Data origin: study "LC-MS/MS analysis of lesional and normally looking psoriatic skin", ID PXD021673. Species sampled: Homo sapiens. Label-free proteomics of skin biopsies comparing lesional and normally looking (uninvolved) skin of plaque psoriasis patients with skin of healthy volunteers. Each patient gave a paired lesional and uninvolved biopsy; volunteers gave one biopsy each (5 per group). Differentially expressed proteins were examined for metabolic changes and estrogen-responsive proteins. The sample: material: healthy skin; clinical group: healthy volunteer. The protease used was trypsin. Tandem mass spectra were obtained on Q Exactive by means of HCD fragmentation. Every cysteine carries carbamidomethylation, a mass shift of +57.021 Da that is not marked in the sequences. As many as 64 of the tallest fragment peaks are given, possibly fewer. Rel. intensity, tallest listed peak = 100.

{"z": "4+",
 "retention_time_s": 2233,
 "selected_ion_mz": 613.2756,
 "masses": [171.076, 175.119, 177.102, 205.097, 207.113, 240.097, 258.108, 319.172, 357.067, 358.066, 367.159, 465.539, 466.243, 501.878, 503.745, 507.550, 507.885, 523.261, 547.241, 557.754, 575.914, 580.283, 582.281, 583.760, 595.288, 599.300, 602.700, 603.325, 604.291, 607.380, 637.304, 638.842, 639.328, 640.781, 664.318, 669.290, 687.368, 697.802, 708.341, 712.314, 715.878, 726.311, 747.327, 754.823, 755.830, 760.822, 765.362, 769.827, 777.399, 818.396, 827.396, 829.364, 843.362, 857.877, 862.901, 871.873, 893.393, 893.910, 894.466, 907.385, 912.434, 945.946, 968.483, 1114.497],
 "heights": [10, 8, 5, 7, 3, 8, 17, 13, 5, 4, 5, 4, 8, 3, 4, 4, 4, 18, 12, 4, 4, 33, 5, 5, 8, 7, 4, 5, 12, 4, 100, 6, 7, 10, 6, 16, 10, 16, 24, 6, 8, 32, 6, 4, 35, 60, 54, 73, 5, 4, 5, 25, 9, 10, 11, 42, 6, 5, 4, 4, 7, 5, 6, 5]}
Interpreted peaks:
175.119,y1
177.102,internal FG-CO
205.097,internal FG
319.172,y3
465.539,b16 3+
466.243,y4
503.745,b11 2+
523.261,y5
580.283,y6
583.760,b12 2+
637.304,y7
640.781,b14 2+
669.290,b15 2+
697.802,b16 2+
708.341,y8
726.311,b17 2+
760.822,b18-H2O 2+
765.362,y9
769.827,b18 2+
843.362,b19 2+
871.873,b20 2+
907.385,b21 2+
912.434,y10
First choice: RSGGGGGRFSSCGGGGGSFGAGGGFGSR (confidence 0.99)
Modified residues: only the fixed ones
Calculated mass: 2449.0690 Da
Bond coverage: 15 of 27
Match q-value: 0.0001
Protein match: Keratin, type II cytoskeletal 1 (KRT1, P04264)
Location: 38-65
Precursor neutral mass: 2449.073 Da
Stretches of unproven order: R1-S11, G26-S27